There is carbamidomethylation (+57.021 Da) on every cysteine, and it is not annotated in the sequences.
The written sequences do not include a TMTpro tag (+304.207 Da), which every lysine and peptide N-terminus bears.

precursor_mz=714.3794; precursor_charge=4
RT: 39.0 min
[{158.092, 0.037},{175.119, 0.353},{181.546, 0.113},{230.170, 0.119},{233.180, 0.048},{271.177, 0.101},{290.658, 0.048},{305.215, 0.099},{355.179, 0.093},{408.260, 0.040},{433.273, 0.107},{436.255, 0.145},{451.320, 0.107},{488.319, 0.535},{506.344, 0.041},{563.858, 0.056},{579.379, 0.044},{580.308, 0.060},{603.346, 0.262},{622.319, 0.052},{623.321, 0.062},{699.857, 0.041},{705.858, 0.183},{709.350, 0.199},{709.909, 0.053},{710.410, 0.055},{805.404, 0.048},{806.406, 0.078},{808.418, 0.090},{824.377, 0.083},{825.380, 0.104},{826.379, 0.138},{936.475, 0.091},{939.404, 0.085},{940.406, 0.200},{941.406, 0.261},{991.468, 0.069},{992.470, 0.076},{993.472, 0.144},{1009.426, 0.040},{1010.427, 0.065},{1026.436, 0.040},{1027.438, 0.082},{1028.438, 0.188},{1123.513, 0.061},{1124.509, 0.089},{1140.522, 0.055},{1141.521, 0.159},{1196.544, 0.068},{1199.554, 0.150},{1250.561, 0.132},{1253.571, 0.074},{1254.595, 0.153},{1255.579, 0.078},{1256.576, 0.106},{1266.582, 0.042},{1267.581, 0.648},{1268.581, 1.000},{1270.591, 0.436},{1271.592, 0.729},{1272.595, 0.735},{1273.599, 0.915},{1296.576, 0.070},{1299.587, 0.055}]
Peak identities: 305.22: cleaved tag, 433.27: b(1), 451.32: y(1), 506.34: y(3)²⁺, 563.86: y(4)²⁺, 579.38: y(2), 580.31: b(2), 709.35: b(3), 709.91: y(6)²⁺, 710.41: y(6)²⁺ iso1, 808.42: b(4), 936.48: b(5)
Match: QM[Oxidation]EVQLEEEYEDKQK
Conf.: good
Modified residues: oxidation on M2; Elemental formula: C105[13C]21H203N23[15N]6O42S; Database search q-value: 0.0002; Source protein: Unconventional myosin-XVIIIa (Myo18a, Q9JMH9); Order not fixed by the main ion series: L6-E9, Y10-E11
Another precursor seems to contribute: MGESDDSILR, 2+, precursor 713.86. Ions: 175.12: y(1), 488.32: y(4), 603.35: y(5), 622.32: b(3), 805.40: y(7), 824.38: b(5), 939.40: b(6), 991.47: y(9), 1026.44: b(7)

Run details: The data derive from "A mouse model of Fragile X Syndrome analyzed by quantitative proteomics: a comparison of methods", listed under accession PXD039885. The biological source of the sample is Mus musculus. Recorded for this sample: material: cerebellum; tmt mix: wild type and Fmr1 knockout. Proteins were digested with trypsin. Which instrument and fragmentation? Orbitrap Eclipse and HCD.